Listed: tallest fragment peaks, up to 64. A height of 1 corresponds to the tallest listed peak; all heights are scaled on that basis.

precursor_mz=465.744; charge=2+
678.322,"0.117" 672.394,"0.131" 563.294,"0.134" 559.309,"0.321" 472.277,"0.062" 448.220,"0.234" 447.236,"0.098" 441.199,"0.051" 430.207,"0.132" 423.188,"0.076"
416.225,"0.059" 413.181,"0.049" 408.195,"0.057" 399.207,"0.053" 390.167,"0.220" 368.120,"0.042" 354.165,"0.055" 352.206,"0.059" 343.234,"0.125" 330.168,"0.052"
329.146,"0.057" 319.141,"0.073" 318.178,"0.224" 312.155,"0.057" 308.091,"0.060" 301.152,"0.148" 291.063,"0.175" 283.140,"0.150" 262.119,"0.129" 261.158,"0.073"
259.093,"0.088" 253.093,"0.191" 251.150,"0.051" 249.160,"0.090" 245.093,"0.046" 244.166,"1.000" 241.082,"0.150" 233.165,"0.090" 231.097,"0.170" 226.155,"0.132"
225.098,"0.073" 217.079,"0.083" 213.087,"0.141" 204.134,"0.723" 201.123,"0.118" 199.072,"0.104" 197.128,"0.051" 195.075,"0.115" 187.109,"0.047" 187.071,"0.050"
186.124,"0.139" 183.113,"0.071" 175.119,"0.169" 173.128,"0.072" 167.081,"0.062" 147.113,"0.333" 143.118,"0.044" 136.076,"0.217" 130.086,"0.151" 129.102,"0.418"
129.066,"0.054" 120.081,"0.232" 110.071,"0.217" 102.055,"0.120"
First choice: EELSEVPK 0.50; alternatively EEISEVPK 0.50
Leucine and isoleucine cannot be told apart here.
Ion assignments under the best match: a1 102.06; y1-H2O 129.10; y1-NH3 130.09; y1 147.11; y2-H2O 226.16; a2 231.10; b2-H2O 241.08; y2 244.17; b2 259.09; int(ELS-H2O) 312.16; int(ELS) 330.17; y3 343.23; b3-H2O 354.17; b4-H2O 441.20; y4 472.28; y5 559.31; y6 672.39

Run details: Species in the dataset: Homo sapiens and Mus musculus. Sample details: material: pancreatic islets. The protease used was trypsin. Spectra were recorded on Q Exactive using HCD fragmentation.